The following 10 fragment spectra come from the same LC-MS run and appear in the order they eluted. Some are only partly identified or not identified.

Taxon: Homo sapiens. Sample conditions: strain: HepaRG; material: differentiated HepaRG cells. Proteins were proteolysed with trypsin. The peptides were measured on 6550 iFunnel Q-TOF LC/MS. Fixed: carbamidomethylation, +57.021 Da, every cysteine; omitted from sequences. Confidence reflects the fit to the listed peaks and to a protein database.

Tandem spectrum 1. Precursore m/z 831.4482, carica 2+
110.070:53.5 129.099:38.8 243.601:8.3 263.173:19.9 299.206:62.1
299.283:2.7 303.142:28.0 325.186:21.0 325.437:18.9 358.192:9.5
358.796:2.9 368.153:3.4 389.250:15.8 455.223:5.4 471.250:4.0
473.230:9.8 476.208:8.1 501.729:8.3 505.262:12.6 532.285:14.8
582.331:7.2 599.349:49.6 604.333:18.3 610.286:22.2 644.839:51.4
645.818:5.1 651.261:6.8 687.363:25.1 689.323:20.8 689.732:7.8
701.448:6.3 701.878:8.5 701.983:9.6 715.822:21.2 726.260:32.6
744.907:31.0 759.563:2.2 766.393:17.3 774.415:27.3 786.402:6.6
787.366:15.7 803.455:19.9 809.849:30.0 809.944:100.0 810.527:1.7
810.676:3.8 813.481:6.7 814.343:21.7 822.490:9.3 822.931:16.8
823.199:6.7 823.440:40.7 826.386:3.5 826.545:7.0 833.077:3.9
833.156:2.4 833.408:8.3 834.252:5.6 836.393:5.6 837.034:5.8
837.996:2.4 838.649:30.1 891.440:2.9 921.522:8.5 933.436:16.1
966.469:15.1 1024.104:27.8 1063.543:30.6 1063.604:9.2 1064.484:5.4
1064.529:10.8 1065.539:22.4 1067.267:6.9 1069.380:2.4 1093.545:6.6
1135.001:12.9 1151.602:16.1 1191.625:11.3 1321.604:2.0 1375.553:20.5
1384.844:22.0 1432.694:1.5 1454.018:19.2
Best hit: unassigned
Measured neutral mass: 1660.882 Da

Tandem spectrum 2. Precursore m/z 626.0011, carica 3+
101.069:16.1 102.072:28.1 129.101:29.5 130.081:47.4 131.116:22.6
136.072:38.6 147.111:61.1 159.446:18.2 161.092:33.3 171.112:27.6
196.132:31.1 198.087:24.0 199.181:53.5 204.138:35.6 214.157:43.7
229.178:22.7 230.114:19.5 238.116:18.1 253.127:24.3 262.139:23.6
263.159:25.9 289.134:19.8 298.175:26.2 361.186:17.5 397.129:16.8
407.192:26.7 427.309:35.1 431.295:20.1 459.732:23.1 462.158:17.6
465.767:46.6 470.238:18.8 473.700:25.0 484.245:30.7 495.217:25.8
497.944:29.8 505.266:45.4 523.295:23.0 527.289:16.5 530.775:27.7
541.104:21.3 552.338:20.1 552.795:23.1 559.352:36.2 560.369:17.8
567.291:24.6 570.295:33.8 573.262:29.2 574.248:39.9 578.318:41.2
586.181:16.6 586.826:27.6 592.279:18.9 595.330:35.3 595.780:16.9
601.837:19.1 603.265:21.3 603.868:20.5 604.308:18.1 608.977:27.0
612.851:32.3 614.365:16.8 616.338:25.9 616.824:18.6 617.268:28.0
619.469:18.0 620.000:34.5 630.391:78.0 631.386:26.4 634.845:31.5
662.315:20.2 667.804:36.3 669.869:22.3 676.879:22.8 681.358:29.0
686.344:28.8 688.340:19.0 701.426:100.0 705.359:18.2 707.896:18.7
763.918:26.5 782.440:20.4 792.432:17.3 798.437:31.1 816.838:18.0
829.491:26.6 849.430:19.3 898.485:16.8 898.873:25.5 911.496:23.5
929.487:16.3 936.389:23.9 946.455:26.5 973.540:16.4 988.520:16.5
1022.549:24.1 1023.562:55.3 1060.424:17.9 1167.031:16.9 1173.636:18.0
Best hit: EGYLQIGANTQAAQK[+43.0058]LK (confidence 0.85) or another sequence or form (confidence 0.15)
Cleavages seen: 9 of 16 | Source protein: Liver carboxylesterase 1 (CES1, P23141) | Measured neutral mass: 1874.981 Da | Order not fixed by the main ion series: E1-Y3, L4-I6, G7-N9, K15-L16
Peak assignments: 101.069 (Imm-Q); 129.101 (y1-H2O); 136.072 (Imm-Y); 147.111 (y1); 431.295 (y3); 465.767 (y8(2+)); 559.352 (y4); 573.262 (b5-H2O); 574.248 (b5-NH3); 586.826 (y11(2+)); 620.000 (p-H2O(3+)); 630.391 (y5); 634.845 (y12-NH3(2+)); 686.344 (b6-H2O); 701.426 (y6); 763.918 (y14(2+)); 829.491 (y7); 946.455 (b9)

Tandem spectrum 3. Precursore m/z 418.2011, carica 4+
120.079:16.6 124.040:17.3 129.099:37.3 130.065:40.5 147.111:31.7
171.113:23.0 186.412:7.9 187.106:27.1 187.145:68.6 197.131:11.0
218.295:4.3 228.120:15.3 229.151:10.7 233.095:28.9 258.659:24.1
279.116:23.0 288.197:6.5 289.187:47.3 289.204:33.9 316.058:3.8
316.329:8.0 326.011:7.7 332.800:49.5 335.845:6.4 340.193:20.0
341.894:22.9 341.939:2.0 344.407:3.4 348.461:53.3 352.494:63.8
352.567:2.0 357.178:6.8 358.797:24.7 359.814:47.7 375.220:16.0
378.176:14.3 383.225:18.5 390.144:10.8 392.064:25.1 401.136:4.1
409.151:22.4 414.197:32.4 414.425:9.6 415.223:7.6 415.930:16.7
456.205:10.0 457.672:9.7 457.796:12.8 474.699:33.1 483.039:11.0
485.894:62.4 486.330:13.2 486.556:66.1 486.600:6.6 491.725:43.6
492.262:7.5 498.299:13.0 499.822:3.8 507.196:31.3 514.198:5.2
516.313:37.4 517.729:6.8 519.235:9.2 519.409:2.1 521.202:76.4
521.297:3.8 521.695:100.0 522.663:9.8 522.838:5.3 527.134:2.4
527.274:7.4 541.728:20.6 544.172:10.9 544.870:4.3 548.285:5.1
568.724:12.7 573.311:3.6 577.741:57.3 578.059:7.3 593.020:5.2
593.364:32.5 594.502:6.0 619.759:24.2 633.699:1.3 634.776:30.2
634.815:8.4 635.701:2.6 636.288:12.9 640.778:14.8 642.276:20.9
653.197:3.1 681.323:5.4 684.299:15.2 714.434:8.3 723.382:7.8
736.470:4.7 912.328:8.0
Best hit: TIAECLADELINAAK and a calcium ion in place of two protons (+37.947 Da), position not fixed by the fragments (confidence 0.90)
Source protein: Small ribosomal subunit protein uS7 (RPS5, P46782) | Measured neutral mass: 1668.775 Da
Peak assignments: 147.111 (y1); 187.145 (a2); 197.131 (b2-H2O); 258.659 (y5(2+)); 289.187 (y3); 415.223 (b4); 456.205 (y8(2+)); 491.725 (y9(2+)); 516.313 (y5); 619.759 (y11-NH3(2+)); 684.299 (y12-NH3(2+)); 912.328 (b8)

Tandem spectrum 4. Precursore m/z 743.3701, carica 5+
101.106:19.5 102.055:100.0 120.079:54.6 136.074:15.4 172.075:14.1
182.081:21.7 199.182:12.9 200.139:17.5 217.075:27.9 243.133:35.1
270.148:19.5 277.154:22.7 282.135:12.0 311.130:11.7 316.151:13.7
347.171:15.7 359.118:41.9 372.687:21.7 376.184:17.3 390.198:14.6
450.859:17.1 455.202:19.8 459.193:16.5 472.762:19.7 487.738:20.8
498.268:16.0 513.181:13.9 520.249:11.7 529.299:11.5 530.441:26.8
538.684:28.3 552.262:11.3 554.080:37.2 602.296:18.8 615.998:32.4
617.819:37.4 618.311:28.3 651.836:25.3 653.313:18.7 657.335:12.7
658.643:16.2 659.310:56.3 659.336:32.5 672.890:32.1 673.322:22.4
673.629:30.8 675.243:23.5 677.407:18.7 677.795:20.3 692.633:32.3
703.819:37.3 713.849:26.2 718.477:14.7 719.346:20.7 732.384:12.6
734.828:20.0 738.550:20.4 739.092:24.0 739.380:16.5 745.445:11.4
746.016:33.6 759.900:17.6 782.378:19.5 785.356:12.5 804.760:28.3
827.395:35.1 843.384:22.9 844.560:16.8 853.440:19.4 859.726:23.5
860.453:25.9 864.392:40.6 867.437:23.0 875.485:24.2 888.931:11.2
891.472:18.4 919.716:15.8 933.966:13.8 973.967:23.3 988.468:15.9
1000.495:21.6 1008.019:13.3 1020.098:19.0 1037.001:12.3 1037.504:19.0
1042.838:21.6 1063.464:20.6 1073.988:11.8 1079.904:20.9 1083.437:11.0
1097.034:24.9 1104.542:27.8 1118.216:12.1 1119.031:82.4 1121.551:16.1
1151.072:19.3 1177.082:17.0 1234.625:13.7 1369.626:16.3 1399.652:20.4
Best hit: no peptide assigned
Measured neutral mass: 3711.814 Da

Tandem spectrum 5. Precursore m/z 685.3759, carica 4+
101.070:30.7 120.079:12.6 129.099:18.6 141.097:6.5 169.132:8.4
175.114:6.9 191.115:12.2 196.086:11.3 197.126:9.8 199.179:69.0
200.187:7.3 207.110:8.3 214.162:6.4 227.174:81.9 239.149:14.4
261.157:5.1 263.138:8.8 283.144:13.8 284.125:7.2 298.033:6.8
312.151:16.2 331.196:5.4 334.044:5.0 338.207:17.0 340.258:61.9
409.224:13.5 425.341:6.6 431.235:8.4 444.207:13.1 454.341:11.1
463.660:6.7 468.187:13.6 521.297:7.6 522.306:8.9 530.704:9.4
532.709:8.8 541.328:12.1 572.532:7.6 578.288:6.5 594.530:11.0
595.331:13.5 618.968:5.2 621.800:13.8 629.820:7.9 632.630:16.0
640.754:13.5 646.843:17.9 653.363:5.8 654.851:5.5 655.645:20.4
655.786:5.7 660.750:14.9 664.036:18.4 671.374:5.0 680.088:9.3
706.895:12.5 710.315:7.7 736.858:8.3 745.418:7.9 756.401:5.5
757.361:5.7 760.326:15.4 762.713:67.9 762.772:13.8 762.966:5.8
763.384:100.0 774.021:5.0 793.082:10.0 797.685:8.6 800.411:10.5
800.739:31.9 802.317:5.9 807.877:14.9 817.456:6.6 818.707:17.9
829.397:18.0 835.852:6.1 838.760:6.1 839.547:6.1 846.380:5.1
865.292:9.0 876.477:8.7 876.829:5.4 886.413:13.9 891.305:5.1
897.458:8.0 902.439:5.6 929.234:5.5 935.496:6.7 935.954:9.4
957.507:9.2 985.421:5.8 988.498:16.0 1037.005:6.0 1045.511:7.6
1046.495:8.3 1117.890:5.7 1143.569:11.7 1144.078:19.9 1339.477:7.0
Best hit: ILLIPVDGSHWLSMLGAIQQLQQR with a sodium ion in place of a proton (+21.982 Da) (unlocalised) (confidence 0.30) or another sequence or form (confidence 0.70)
Measured neutral mass: 2737.474 Da
Peak assignments: 101.070 (Imm-Q); 199.179 (a2); 227.174 (b2); 340.258 (b3); 431.235 (y3); 762.713 (y20(3+)); 800.411 (y21(3+)); 1037.005 (y18-NH3(2+)); 1045.511 (y18(2+)); 1143.569 (y20(2+)); 1144.078 (y20(2+) iso1)

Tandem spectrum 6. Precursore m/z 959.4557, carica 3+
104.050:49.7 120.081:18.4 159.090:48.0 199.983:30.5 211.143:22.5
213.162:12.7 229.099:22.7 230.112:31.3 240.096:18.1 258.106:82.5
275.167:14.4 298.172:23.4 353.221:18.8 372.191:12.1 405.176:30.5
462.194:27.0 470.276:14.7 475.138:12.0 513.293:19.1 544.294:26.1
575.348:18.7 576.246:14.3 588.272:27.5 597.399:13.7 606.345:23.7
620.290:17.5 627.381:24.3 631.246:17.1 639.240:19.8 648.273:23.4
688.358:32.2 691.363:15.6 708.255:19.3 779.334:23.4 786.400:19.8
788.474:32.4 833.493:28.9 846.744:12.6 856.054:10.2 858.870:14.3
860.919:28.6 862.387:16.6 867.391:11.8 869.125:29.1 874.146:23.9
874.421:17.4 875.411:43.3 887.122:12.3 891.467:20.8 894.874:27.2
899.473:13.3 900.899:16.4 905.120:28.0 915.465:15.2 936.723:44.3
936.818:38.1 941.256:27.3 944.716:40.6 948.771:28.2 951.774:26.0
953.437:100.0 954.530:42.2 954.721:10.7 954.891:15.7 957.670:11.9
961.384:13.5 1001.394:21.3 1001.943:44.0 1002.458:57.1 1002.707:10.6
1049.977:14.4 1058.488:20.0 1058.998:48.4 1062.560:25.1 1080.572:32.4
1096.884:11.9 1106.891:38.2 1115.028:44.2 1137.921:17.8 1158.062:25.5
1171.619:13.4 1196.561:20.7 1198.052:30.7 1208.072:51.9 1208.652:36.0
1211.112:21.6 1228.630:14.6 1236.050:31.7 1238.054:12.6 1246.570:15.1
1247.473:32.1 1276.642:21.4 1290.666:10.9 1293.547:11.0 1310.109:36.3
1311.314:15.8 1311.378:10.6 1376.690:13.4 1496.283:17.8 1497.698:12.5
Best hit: unidentified
Measured neutral mass: 2875.345 Da

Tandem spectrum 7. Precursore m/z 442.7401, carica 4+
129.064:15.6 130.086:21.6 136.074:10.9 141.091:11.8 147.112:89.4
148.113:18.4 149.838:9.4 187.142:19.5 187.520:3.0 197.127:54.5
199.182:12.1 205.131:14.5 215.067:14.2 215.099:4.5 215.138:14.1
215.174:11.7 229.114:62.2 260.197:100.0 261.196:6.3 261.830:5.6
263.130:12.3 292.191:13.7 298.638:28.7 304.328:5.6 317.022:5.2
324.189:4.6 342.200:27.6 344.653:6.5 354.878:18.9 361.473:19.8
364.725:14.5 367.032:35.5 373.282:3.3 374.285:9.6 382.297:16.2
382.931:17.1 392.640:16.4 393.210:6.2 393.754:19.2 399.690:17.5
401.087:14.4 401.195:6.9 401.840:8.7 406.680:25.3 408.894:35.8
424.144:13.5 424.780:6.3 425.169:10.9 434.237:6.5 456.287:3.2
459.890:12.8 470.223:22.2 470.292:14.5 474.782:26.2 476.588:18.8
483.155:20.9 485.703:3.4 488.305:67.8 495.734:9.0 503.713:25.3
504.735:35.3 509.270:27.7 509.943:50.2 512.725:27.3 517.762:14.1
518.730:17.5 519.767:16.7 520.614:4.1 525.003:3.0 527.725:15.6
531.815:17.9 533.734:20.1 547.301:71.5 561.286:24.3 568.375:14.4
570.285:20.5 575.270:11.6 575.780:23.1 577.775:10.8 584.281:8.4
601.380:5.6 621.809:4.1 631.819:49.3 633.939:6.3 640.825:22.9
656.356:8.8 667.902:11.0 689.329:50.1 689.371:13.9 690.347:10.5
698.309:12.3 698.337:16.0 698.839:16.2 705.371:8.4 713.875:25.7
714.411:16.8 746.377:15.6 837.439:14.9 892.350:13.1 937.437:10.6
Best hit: unassigned
Measured neutral mass: 1766.931 Da

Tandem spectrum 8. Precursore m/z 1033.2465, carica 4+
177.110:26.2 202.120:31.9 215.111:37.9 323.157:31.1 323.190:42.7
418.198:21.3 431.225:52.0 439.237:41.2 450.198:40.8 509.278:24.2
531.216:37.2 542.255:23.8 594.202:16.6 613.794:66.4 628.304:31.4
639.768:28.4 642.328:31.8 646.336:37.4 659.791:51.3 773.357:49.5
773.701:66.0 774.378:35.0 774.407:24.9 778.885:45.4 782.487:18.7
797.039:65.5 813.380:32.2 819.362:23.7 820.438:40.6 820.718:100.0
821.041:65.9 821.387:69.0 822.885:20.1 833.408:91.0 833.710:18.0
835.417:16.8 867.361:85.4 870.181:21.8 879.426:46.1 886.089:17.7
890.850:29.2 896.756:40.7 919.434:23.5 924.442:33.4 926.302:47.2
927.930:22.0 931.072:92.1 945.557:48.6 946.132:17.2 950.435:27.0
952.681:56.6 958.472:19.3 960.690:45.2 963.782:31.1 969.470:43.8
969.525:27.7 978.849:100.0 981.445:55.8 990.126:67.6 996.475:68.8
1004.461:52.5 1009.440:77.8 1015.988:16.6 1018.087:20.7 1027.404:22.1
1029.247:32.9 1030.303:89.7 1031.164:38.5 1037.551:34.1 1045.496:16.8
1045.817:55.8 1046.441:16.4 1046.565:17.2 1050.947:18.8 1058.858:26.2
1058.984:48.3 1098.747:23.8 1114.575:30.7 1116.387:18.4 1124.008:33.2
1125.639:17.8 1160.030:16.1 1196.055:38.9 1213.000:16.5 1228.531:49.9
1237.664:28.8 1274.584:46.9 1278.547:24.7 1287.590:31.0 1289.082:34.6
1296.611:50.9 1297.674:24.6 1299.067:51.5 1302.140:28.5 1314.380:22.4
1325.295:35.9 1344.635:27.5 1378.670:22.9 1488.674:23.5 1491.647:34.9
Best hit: CPHPLTFDVN[-17.0265]NPLHLDYVMAAANLFAQTYGLTGSQDR (confidence 0.20) or CPHPLTFDVNN[-17.0265]PLHLDYVMAAANLFAQTYGLTGSQDR (confidence 0.20) or another sequence or form (confidence 0.60)
Localization is not certain.
Measured neutral mass: 4128.957 Da
Peak assignments for the first candidate: 418.198 (y3); 773.357 (b20(3+)); 778.885 (y14(2+)); 797.039 (b21(3+)); 813.380 (b14(2+)); 820.718 (b22(3+)); 833.408 (y8); 996.475 (y9); 1045.496 (b28(3+)); 1124.008 (b19(2+)); 1278.547 (b11); 1287.590 (b23(2+)); 1296.611 (y12); 1488.674 (b13)

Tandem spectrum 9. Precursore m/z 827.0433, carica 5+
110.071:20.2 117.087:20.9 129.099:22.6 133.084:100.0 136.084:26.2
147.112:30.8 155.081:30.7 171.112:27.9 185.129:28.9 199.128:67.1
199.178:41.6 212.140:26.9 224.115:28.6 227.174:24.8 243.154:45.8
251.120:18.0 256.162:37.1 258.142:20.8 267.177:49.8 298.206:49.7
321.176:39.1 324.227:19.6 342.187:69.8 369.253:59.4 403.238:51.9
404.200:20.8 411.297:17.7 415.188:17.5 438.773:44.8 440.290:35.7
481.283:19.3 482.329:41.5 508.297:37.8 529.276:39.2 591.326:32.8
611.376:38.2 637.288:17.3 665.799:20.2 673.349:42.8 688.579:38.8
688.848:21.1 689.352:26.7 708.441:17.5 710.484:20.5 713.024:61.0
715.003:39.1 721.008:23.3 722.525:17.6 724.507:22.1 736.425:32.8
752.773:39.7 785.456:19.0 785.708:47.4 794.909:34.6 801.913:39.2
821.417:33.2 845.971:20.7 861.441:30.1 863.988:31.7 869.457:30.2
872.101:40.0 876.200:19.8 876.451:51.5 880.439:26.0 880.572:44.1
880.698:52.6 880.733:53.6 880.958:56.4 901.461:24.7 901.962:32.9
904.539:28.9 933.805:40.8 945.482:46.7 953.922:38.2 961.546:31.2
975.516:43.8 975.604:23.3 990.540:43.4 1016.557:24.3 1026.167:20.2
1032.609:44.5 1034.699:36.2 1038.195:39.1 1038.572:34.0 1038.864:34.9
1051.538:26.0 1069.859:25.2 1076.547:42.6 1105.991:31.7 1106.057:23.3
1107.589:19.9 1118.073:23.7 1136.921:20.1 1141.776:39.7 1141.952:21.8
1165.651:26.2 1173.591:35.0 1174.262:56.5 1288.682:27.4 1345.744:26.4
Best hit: IIALAEPPVIGSTAHQWLGPEFLTMFFFHYMKPLVK as its M+2 isotope (confidence 0.60) or another sequence or form (confidence 0.40)
Measured neutral mass: 4130.180 Da (M+2 peak)
Peak assignments: 110.071 (Imm-H); 147.112 (y1); 199.178 (a2); 227.174 (b2); 411.297 (b4); 482.329 (b5); 508.297 (y8(2+)); 611.376 (b6); 708.441 (b7); 904.539 (b9); 1038.195 (y26(3+)); 1107.589 (y18-H2O(2+)); 1173.591 (y30(3+))

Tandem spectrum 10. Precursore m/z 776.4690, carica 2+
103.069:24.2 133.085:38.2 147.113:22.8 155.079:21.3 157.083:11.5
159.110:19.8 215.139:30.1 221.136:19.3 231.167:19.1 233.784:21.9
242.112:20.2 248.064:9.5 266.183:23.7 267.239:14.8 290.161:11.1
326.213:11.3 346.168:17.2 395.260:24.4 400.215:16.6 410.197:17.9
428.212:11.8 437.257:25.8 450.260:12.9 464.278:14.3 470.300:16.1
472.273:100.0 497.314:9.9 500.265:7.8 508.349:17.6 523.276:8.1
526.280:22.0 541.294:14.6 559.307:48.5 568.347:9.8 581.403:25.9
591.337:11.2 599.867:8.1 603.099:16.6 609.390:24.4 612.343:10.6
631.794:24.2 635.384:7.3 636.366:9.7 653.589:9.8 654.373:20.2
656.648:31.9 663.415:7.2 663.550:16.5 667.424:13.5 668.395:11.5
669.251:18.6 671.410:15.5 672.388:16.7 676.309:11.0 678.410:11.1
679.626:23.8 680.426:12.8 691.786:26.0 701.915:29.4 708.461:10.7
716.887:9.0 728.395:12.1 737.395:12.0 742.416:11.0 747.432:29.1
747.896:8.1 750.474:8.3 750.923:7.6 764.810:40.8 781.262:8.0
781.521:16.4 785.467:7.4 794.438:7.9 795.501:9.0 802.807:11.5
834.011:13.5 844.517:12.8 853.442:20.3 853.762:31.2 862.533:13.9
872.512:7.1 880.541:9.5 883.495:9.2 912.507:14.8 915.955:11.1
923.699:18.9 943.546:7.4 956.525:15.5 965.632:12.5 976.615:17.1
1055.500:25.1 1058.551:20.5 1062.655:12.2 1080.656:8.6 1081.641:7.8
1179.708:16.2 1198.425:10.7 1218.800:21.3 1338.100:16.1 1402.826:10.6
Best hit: TLAPLLASLLSPGSVL (confidence 0.99)
Cleavages seen: 8 of 15 | Source protein: Sepiapterin reductase (SPR, P35270) | Measured neutral mass: 1550.923 Da | Order not fixed by the main ion series: T1-L2, A3-L6, P12-S14, V15-L16
Peak assignments: 215.139 (b2); 231.167 (y2); 242.112 (int SPG); 395.260 (int LAPL); 472.273 (y5); 541.294 (y6-H2O); 559.307 (y6); 609.390 (b6); 654.373 (y7-H2O); 672.388 (y7); 680.426 (b7); 785.467 (y8); 862.533 (b9-H2O); 872.512 (y9); 880.541 (b9); 943.546 (y10); 1062.655 (b11-H2O); 1080.656 (b11); 1402.826 (b15-H2O)